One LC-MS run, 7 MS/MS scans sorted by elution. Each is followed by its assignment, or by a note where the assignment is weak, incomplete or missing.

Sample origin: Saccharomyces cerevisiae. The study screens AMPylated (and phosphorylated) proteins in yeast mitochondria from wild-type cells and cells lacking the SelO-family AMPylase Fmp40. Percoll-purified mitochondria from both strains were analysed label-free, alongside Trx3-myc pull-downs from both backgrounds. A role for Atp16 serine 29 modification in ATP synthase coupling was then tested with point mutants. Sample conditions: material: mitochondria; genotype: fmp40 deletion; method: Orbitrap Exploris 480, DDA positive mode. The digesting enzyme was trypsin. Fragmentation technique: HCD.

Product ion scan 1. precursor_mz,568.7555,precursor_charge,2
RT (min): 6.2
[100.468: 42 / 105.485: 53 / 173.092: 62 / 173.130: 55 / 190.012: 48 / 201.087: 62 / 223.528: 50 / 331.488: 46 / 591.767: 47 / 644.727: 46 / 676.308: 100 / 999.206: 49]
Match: AELM(+15.99)DQSGNR - toss-up
Matched peaks: 173.09 [a2] | 201.09 [b2] | 676.31 [y6]

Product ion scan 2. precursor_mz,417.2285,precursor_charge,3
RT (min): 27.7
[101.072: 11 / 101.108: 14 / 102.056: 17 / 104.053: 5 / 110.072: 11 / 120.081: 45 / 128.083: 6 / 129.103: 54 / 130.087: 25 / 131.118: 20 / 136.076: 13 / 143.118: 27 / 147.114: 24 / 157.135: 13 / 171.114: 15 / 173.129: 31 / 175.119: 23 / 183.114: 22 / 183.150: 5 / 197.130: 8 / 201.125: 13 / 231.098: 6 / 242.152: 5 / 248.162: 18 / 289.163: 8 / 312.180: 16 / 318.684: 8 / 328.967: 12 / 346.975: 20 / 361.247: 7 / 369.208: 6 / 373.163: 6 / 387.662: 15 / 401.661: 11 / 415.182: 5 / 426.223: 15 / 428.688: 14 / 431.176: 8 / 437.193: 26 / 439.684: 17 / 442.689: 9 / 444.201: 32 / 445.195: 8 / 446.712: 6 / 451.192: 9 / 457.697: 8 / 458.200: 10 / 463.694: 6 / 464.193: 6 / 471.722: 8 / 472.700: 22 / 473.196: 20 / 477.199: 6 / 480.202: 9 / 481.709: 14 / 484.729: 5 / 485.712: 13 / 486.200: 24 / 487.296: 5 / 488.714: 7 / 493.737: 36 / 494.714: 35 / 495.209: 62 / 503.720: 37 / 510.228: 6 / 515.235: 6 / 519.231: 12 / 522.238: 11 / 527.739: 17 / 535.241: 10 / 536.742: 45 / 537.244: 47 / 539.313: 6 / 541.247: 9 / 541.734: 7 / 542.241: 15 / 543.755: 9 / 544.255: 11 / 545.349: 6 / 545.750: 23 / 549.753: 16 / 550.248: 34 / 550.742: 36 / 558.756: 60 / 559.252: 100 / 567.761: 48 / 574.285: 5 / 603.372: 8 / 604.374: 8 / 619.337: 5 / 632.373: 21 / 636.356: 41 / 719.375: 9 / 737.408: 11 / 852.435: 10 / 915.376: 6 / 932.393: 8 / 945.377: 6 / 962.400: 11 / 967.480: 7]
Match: LGLNDTPLHNR - very likely
Modifications: none
Chemical formula: C53H88N18O17
Theoretical neutral mass: 1248.6575 Da
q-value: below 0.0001
Matched peaks: 110.07 [H immonium] | 143.12 [a2] | 171.11 [b2] | 175.12 [y1] | 289.16 [y2] | 318.68 [y5 2+] | 369.21 [y6 2+] | 426.22 [y3] | 619.34 [y5-NH3] | 636.36 [y5] | 737.41 [y6] | 852.44 [y7]

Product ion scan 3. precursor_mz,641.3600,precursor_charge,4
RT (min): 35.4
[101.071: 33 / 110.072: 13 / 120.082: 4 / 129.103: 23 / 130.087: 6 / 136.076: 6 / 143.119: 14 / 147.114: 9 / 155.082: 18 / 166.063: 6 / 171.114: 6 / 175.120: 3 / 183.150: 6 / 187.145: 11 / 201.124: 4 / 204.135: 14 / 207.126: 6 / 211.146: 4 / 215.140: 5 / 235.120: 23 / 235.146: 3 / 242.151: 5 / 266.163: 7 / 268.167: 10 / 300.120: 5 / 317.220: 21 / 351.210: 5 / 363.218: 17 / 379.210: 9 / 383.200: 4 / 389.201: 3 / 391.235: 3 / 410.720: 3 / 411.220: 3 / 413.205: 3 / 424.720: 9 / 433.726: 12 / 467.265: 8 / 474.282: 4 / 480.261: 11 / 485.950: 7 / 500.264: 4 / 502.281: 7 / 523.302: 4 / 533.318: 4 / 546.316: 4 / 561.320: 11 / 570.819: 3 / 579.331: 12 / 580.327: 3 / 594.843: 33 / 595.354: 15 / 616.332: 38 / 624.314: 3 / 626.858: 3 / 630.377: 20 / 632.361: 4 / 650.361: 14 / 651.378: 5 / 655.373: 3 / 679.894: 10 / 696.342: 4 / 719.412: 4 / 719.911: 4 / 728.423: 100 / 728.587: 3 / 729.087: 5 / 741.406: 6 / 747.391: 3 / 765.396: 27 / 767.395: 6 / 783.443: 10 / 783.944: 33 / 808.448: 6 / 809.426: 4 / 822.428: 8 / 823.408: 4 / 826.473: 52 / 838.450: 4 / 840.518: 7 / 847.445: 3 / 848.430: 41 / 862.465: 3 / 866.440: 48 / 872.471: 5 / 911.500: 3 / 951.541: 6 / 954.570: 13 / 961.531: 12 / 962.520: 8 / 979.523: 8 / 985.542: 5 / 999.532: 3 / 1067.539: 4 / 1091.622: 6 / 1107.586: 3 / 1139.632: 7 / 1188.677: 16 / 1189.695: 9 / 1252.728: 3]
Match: AVAHTVADTLQPGLPHKPLPSDLGK - near certain
Modifications: none
Chemical formula: C115H188N32O34
Theoretical neutral mass: 2561.3966 Da
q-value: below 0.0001
Matched peaks: 101.07 [Q immonium] | 110.07 [H immonium] | 129.10 [y1-H2O] | 130.09 [y1-NH3] | 143.12 [a2] | 147.11 [y1] | 155.08 [int(PG)] | 171.11 [b2] | 183.15 [int(LP-CO)] | 187.15 [int(TL-CO)] | 201.12 [int(TV)] | 204.14 [y2] | 207.13 [int(PH-CO)] | 211.15 [int(LP)] | 215.14 [int(TL)] | 235.12 [int(PH)] | 242.15 [b3] | 266.16 [int(HK)] | 268.17 [int(PGL)] | 300.12 [int(PSD)] | 317.22 [y3] | 363.22 [int(PHK)] | 379.21 [b4] | 383.20 [b8 2+] | 413.21 [int(LPSD)] | 424.72 [b9-H2O 2+] | 433.73 [b9 2+] | 480.26 [b5] | 485.95 [y14 3+] | 502.28 [int(PGLPH)] | 546.32 [y10 2+] | 561.32 [b6-H2O] | 579.33 [b6] | 594.84 [y11 2+] | 616.33 [y6] | 630.38 [int(PGLPHK)] | 632.36 [b7-H2O] | 650.36 [b7] | 651.38 [y12 2+] | 679.89 [y13 2+] | 719.41 [y14-H2O 2+] | 719.91 [y14-NH3 2+] | 728.42 [y14 2+] | 747.39 [b8-H2O] | 765.40 [b8] | 783.44 [y15-H2O 2+] | 783.94 [y15-NH3 2+] | 826.47 [y8] | 838.45 [a9] | 848.43 [b9-H2O] | 866.44 [b9] | 954.57 [y9] | 979.52 [b10] | 1091.62 [y10] | 1107.59 [b11] | 1188.68 [y11]

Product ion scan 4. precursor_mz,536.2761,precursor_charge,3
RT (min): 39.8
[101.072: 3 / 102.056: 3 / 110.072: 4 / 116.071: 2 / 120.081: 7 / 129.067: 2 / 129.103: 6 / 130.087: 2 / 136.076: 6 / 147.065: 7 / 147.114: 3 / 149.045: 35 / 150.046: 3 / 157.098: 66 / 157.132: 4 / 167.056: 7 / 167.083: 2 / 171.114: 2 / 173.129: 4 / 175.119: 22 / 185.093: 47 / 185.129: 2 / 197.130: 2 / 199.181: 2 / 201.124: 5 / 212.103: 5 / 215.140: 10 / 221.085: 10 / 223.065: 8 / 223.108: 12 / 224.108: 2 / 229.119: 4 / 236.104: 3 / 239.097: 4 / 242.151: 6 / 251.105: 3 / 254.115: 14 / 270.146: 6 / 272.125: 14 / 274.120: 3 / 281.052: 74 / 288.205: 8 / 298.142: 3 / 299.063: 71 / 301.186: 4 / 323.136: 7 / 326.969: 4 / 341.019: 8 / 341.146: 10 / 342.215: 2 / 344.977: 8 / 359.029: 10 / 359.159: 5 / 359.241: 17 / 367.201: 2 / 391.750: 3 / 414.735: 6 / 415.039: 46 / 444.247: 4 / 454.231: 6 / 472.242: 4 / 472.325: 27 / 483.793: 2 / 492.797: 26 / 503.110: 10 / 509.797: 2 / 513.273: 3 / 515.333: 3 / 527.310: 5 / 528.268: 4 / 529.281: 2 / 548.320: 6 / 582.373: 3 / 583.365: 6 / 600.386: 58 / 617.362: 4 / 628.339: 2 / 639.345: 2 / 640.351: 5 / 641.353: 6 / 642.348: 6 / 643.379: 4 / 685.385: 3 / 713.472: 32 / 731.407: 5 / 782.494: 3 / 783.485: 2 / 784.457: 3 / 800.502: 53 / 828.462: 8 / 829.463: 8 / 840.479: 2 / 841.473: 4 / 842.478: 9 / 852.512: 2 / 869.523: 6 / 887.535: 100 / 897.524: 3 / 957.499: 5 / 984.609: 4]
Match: SYTPNLM(+15.99)VHPYLR - very likely
Modifications: oxidation on M7
Chemical formula: C73H111N19O20S
Theoretical neutral mass: 1605.7973 Da
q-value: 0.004
Matched peaks: 110.07 [H immonium] | 136.08 [Y immonium] | 175.12 [y1] | 223.11 [a2] | 251.11 [b2] | 288.21 [y2] | 548.32 [y4] | 628.34 [y10 2+] | 685.39 [y5] | 784.46 [y6]
Looks chimeric with: SPSSLQIALR [z=2] - 185.09 [b2] | 272.13 [b3] | 359.16 [b4] | 359.24 [y3] | 472.24 [b5] | 472.33 [y4] | 600.39 [y5] | 713.47 [y6] | 800.50 [y7] | 887.54 [y8]

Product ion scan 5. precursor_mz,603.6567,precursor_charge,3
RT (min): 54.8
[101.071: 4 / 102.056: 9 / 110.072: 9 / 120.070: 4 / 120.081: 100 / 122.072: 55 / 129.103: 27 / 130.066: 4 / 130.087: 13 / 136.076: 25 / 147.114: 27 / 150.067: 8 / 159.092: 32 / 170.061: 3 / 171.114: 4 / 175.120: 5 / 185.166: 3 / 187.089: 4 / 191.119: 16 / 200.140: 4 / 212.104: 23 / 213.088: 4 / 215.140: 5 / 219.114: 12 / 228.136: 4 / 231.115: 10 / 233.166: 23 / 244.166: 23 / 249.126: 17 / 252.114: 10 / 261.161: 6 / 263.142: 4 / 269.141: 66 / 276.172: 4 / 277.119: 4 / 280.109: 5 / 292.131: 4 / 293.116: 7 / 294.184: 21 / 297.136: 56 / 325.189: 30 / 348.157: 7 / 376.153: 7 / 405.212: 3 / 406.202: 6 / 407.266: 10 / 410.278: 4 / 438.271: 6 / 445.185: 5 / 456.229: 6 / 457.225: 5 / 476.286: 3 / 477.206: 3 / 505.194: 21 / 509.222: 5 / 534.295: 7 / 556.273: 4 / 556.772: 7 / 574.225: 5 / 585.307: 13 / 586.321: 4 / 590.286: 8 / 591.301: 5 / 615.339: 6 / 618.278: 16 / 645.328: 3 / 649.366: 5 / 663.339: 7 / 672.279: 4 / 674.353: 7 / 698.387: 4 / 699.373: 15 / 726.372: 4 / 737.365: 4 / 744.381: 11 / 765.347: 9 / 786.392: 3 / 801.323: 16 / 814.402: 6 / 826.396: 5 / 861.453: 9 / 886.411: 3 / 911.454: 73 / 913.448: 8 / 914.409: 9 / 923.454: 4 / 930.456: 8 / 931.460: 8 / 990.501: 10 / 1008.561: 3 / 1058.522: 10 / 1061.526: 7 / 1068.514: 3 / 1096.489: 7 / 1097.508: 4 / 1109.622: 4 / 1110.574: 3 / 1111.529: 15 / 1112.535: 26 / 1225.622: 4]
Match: LFPNLLPSTYESGKDK - very likely
Modifications: none
Chemical formula: C83H129N19O26
Theoretical neutral mass: 1807.9356 Da
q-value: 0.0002
Matched peaks: 102.06 [E immonium] | 120.08 [F immonium] | 129.10 [y1-H2O] | 130.09 [y1-NH3] | 136.08 [Y immonium] | 147.11 [y1] | 233.17 [a2] | 261.16 [b2] | 325.19 [int(PNL)] | 438.27 [int(PNLL)] | 534.30 [y5] | 556.27 [y10 2+] | 645.33 [y6-H2O] | 663.34 [y6] | 726.37 [y13 2+] | 826.40 [y7] | 1111.53 [y10]

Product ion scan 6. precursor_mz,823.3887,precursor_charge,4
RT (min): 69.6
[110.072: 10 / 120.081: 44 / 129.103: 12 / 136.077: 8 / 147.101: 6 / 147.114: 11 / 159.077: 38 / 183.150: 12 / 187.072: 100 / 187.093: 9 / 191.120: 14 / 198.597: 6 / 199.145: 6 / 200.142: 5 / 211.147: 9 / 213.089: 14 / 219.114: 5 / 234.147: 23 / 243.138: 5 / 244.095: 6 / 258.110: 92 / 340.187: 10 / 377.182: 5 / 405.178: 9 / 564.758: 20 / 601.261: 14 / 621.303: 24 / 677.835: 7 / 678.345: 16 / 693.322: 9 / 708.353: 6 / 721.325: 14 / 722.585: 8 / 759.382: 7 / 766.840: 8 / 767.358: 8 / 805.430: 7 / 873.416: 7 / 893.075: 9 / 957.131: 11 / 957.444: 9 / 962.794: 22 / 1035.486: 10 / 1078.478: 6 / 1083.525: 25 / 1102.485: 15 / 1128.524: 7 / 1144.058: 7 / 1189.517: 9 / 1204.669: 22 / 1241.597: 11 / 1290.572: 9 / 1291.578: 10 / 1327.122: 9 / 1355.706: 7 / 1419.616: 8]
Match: DAAFPLEDEHPFYILIETSGSNKDHDDSK - very likely
Modifications: none
Chemical formula: C145H212N36O52
Theoretical neutral mass: 3289.5051 Da
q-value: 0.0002
Matched peaks: 110.07 [H immonium] | 120.08 [F immonium] | 129.10 [y1-H2O] | 136.08 [Y immonium] | 147.11 [y1] | 159.08 [a2] | 183.15 [int(PL-CO)] | 187.07 [b2] | 191.12 [int(AF-CO)] | 211.15 [int(PL)] | 219.11 [int(AF)] | 234.15 [y2] | 243.14 [int(LE)] | 258.11 [b3] | 340.19 [int(PLE)] | 377.18 [a4] | 405.18 [b4] | 601.26 [y5] | 721.33 [int(PLEDEH)] | 766.84 [b13 2+] | 962.79 [y25 3+] | 1035.49 [y27 3+] | 1083.53 [y19 2+] | 1102.49 [y10] | 1189.52 [y11] | 1290.57 [y12] | 1291.58 [y12 isotope] | 1419.62 [y13]

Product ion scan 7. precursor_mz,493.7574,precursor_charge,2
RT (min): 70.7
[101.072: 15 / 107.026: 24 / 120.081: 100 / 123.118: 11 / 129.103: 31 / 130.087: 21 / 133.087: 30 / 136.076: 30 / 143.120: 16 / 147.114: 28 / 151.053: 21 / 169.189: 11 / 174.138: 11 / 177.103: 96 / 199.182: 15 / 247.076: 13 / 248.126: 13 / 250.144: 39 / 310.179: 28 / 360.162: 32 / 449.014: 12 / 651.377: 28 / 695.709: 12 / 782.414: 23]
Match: GFMDLLYK - near certain
Modifications: none
Chemical formula: C47H71N9O12S
Theoretical neutral mass: 985.4943 Da
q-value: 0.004
Matched peaks: 120.08 [F immonium] | 129.10 [y1-H2O] | 130.09 [y1-NH3] | 136.08 [Y immonium] | 147.11 [y1] | 177.10 [a2] | 247.08 [int(MD)] | 310.18 [y2] | 360.16 [int(MDL)] | 651.38 [y5] | 782.41 [y6]